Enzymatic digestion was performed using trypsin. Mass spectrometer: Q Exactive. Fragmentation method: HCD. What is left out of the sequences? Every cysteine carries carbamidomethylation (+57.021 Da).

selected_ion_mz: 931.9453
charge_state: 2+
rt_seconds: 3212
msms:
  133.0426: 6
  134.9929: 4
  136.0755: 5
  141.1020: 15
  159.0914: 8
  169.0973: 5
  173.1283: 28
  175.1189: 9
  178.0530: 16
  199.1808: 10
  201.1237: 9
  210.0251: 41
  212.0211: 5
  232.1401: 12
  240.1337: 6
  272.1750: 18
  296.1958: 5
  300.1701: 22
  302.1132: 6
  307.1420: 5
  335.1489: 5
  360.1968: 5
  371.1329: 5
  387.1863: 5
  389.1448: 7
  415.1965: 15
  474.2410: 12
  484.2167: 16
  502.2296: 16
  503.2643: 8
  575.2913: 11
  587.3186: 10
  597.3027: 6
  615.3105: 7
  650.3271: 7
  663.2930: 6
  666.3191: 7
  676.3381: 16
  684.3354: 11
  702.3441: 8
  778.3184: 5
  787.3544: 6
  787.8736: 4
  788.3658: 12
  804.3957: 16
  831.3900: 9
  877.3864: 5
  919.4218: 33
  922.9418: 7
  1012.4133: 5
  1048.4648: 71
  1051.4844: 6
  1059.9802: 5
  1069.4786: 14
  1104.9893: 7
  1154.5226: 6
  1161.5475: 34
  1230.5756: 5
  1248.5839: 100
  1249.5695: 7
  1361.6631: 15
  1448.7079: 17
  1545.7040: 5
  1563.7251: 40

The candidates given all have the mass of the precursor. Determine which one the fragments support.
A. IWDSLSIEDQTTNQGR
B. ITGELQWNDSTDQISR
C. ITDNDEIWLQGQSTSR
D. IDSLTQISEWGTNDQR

Select A (IWDSLSIEDQTTNQGR). b and y ions with a match: 19 for A, 1 for B, 1 for C and 2 for D.

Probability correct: 0.99
Labelled peaks:
1248.5839 → y_11
1048.4648 → y_9
1563.7251 → y_14
1161.5475 → y_10
919.4218 → y_8
173.1283 → int. SL-28
300.1701 → b_2
272.1750 → a_2
1448.7079 → y_13
676.3381 → y_6
484.2167 → b_4-18
502.2296 → b_4
804.3957 → y_7
415.1965 → b_3
1361.6631 → y_12
232.1401 → y_2
474.2410 → y_4
684.3354 → b_6-18
575.2913 → y_5
587.3186 → a_5
201.1237 → int. SL
175.1189 → y_1
159.0914 → immonium W
702.3441 → b_6
615.3105 → b_5
389.1448 → int. WDS
922.9418 → precursor-18(2+)
302.1132 → int. WD
597.3027 → b_5-18
371.1329 → int. WDS-18
360.1968 → y_3
1545.7040 → y_14-18
1230.5756 → y_11-18